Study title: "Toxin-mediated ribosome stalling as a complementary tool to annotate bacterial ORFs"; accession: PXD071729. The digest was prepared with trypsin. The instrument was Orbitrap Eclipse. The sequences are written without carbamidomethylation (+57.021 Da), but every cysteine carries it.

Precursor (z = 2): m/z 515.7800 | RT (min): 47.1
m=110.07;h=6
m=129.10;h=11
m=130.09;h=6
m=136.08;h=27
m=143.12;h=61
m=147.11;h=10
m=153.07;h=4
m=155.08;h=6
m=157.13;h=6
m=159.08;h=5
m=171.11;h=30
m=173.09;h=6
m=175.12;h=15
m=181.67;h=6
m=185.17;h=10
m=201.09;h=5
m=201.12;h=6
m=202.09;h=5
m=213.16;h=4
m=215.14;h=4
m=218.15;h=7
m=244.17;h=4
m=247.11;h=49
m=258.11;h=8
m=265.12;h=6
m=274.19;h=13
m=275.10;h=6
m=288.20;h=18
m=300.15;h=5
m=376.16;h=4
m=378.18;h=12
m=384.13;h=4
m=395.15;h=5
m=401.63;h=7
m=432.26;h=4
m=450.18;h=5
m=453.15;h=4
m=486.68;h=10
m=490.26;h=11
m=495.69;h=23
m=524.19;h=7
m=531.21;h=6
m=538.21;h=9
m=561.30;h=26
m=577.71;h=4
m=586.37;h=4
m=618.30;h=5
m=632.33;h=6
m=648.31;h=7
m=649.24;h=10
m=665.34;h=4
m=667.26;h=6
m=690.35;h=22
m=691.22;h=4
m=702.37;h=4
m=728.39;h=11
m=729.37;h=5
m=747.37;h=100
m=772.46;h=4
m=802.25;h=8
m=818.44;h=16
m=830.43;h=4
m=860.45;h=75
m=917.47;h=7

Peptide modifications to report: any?
No, none to report.

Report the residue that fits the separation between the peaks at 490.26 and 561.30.
The difference is 71.04, which corresponds to alanine (A), residue mass 71.04.

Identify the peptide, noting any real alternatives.
AVLGEASEVR (99%)

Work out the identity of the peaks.
a(2)	143.12
int. AS	159.08
b(2)	171.11
int. EA-CO	173.09
y(1)	175.12
int. VL-CO	185.17
int. EA	201.09
int. VL	213.16
int. GEA	258.11
y(2)	274.19
int. LGE	300.15
y(4)	490.26
y(5)	561.30
y(6)	690.35
y(7)	747.37
y(8)	860.45

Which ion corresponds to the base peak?
m/z 747.37 is labelled y(7), which refers to the last 7 residues (GEASEVR), charge 1+.

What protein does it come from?
Mycocerosic acid synthase-like polyketide synthase (pks5, O53901), residues 961 to 970.